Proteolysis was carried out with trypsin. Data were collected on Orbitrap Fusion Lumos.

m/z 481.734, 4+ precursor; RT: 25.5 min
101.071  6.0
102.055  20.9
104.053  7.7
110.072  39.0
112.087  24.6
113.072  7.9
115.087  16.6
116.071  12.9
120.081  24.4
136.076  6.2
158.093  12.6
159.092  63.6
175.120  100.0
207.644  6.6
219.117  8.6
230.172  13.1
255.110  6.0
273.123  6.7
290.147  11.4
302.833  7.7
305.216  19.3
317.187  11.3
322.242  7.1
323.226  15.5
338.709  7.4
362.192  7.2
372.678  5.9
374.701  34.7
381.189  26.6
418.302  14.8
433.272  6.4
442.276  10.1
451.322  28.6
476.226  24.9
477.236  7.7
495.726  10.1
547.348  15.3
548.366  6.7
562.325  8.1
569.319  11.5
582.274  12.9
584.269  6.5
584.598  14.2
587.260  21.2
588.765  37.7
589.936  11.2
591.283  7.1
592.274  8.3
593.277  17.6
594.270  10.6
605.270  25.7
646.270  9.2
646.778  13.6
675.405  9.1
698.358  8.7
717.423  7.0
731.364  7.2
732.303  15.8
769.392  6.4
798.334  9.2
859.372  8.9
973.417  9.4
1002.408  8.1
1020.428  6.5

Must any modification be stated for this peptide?
Yes. On the peptide: a TMTpro tag on the N-terminus.

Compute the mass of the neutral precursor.
Neutral mass: 1922.907 Da; formula: (m/z − 1.00728) × 4.

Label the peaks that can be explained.
102.06 imm. E | 112.09 imm. R-NH3 | 158.09 y1-NH3 | 159.09 imm. W | 175.12 y1 | 273.12 y2-NH3 | 290.15 y2 | 305.22 intact tag | 317.19 b3²⁺ | 372.68 y5-NH3²⁺ | 374.70 b4²⁺ | 381.19 y5²⁺ | 476.23 y3 | 495.73 y7²⁺ | 582.27 b7²⁺ | 587.26 y4-H2O | 588.77 y8²⁺ | 605.27 y4 | 731.36 b4-NH3 | 732.30 y11²⁺ | 859.37 y6-NH3 | 973.42 y7-NH3

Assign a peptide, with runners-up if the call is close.
(tmtpro)-RGDDWNDREWDR
Reliability: firm, 99%

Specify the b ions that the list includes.
b3, b4 and b7.

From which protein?
Serrate RNA effector molecule homolog (Srrt, Q99MR6), residues 34 to 45.